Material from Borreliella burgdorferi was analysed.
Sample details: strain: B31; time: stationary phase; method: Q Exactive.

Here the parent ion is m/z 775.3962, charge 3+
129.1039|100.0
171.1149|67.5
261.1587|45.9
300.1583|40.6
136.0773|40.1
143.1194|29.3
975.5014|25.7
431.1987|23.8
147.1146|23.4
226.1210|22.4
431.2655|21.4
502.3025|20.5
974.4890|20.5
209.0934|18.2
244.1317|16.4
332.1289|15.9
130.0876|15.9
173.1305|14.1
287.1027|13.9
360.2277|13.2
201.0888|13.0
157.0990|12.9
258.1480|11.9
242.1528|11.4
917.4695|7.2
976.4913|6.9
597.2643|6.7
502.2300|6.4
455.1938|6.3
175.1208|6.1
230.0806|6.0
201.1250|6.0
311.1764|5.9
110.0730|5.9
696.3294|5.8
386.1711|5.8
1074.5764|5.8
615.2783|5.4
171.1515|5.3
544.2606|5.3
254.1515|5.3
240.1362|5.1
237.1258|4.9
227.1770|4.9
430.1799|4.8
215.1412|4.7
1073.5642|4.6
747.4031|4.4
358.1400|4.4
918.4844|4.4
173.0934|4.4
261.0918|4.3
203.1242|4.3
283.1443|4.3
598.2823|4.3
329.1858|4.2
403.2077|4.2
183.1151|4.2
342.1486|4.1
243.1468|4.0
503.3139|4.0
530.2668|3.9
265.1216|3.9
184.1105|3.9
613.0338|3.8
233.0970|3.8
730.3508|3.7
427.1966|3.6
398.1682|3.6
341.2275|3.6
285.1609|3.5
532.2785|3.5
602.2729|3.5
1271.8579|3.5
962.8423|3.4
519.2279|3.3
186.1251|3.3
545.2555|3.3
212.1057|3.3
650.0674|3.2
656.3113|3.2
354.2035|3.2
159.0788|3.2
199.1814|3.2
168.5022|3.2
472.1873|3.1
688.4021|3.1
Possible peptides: no reliable match